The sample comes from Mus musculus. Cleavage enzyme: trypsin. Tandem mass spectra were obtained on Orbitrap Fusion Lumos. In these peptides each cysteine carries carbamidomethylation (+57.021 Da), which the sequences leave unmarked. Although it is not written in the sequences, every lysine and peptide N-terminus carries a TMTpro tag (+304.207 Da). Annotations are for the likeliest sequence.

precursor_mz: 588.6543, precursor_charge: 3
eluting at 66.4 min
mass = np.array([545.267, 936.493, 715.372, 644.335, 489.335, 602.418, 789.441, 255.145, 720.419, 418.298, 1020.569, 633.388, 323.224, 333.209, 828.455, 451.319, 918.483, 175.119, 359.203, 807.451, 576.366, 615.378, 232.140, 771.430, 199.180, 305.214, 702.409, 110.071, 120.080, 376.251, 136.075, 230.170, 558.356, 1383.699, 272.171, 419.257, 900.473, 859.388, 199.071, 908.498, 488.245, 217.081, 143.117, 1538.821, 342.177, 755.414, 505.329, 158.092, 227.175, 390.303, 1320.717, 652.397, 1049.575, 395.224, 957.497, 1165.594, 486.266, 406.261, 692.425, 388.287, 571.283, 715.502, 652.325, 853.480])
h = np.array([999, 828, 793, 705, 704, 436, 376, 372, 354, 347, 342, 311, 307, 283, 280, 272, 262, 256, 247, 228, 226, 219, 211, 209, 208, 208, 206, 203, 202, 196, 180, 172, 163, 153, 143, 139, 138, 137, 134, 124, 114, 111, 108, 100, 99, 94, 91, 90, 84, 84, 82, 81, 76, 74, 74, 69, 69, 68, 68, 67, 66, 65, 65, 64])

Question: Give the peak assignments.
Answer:
175.12 y(1)
272.17 y(2)
359.20 y(3)
488.25 y(4)
545.27 y(5)
644.34 y(6)
715.37 y(7)
828.46 y(8)
957.50 y(9)
418.30 b(1)
489.34 b(2)
576.37 b(3)
633.39 b(4)
720.42 b(5)
807.45 b(6)
936.49 b(7)
1049.58 b(8)
158.09 y(1)-NH3
255.15 y(2)-NH3
342.18 y(3)-NH3
558.36 b(3)-H2O
615.38 b(4)-H2O
702.41 b(5)-H2O
789.44 b(6)-H2O
918.48 b(7)-H2O
390.30 a(1)
692.43 a(5)
908.50 a(7)
199.07 internal SE-H2O
217.08 internal SE
305.21 tag ion

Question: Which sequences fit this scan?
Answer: LASGSSELAVGESPR
Confidence in the match: 99%

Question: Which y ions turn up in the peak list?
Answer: y1, y2, y3, y4, y5, y6, y7, y8 and y9.

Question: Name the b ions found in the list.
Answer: b1, b2, b3, b4, b5, b6, b7 and b8.